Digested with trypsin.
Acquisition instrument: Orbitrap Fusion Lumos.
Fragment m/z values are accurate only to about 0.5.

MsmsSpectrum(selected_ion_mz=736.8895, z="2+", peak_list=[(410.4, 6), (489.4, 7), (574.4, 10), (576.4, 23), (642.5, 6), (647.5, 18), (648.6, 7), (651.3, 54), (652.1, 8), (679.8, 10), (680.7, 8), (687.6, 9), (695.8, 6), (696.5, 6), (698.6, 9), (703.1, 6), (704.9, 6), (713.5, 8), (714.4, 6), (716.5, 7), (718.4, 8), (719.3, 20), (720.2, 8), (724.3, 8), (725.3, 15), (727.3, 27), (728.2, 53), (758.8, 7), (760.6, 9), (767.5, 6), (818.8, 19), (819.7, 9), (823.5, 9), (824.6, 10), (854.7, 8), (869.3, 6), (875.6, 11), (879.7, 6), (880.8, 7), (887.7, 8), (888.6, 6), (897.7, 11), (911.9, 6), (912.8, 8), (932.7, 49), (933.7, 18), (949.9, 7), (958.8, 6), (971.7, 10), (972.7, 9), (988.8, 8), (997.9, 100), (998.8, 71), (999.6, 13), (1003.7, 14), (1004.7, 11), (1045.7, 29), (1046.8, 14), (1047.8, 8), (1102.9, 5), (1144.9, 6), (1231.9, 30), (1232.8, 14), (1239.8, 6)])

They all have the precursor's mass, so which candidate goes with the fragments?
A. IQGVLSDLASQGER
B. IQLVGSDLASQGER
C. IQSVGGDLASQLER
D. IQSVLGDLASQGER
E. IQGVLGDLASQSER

Answer D: IQSVLGDLASQGER. The counts of b and y ions that match are 9 for A, 9 for B, 6 for C, 12 for D and 2 for E.

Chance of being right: 99%
Peaks accounted for:
489.4: y4
576.4: y5
647.5: y6
760.6: y7
875.6: y8
932.7: y9
1045.7: y10
1144.9: y11
1231.9: y12
713.5: b7
897.7: b9
410.4: b4-H2O
696.5: b7-NH3
879.7: b9-H2O
880.8: b9-NH3
728.2: precursor-H2O++
648.6: y6 iso1
933.7: y9 iso1
1046.8: y10 iso1
1232.8: y12 iso1